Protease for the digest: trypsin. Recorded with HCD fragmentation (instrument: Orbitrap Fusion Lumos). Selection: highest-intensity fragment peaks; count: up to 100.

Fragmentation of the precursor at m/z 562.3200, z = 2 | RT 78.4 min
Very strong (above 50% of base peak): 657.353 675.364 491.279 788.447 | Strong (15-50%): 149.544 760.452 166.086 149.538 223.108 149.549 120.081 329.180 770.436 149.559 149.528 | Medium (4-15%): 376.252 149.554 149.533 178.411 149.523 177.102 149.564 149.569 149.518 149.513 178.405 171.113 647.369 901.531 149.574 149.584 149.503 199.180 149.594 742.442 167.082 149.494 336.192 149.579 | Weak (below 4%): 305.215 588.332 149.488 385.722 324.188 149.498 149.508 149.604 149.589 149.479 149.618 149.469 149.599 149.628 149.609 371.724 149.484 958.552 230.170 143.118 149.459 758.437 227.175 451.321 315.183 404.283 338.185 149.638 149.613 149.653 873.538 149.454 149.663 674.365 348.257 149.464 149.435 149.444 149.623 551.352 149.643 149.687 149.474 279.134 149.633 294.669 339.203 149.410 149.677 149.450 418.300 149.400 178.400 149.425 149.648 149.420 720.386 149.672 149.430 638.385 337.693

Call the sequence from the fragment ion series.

A precursor at m/z 562.3200 with charge 2+ means a neutral mass of 1122.625 Da.

y ladder, starting at 19.018 for water plus a proton, read from the C-terminus:
y1 166.086: +147.068 = F
y2 223.108: +57.022 = G
y3 336.192: +113.084 = L/I
Last y ion to MH+: 787.44 = a gap of unknown composition

b ladder as read from the N-terminus, with a proton (1.007) as the base:
b1 376.252: +375.245 = A with the terminal +304.21
b2 491.279: +115.027 = D
b3 588.332: +97.053 = P
b4 675.364: +87.032 = S
b5 788.447: +113.083 = L/I
b6 901.531: +113.084 = L/I
b7 958.552: +57.021 = G
Whole peptide (MH+, less water) minus the last b ion: 147.07 = F

Peptide matched to the spectrum: (+304.21)-ADPSLLGF, computed mass 1122.625 Da. The ladders do not distinguish L from I.

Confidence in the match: near certain
Peaks accounted for: 166.086 = y1; 223.108 = y2; 336.192 = y3; 376.252 = b1; 491.279 = b2; 588.332 = b3; 675.364 = b4; 788.447 = b5; 901.531 = b6; 958.552 = b7; 657.353 = b4-H2O; 770.436 = b5-H2O; 348.257 = a1; 647.369 = a4; 760.452 = a5; 873.538 = a6; 143.118 = int. LG-CO; 171.113 = int. LG; 199.180 = int. LL-CO; 227.175 = int. LL; 120.081 = F immonium; 305.215 = whole tag